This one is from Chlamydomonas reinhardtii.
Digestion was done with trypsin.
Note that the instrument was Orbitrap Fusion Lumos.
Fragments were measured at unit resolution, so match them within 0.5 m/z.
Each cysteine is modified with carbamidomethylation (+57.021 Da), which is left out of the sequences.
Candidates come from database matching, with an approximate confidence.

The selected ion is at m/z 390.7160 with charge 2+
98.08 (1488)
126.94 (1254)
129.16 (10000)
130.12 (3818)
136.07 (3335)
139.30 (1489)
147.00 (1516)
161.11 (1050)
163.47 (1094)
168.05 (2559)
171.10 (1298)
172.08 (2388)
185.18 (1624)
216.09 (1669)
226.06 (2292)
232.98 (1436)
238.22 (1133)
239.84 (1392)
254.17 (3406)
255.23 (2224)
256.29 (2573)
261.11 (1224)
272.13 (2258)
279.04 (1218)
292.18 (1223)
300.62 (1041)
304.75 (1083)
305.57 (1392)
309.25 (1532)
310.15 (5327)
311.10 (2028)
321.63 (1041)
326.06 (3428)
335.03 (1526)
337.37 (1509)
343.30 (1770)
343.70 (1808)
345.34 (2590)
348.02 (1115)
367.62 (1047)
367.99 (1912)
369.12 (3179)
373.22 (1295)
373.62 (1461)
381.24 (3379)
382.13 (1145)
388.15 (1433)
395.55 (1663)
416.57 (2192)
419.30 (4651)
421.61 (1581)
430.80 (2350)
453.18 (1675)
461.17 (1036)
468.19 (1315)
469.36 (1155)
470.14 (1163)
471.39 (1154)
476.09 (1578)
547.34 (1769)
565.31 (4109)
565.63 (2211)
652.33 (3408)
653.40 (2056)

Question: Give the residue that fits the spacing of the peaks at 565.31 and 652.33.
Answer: The residue mass of serine (S) is 87.03, which matches the gap of 87.02.

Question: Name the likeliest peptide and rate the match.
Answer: KSPSAYK
ID confidence: 98%
Lower-ranked matches: none

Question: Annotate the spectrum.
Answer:
- 129.16: y1-H2O
- 136.07: imm Y
- 216.09: b2
- 292.18: y2-H2O
- 310.15: y2
- 381.24: y3
- 382.13: y3 isotope
- 468.19: y4
- 547.34: y5-H2O
- 565.31: y5
- 652.33: y6

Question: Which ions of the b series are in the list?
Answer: b2.

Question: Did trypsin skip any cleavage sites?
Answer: 1 altogether: after K1.

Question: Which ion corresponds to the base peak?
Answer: Ion: y1-H2O. m/z: 129.16. Corresponds to the last residue (K), charge 1+ after loss of water.

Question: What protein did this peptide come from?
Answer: Pherophorin-C2 protein (Q3HTK5), residues 36 to 42; number of other genes with the same peptide: 3.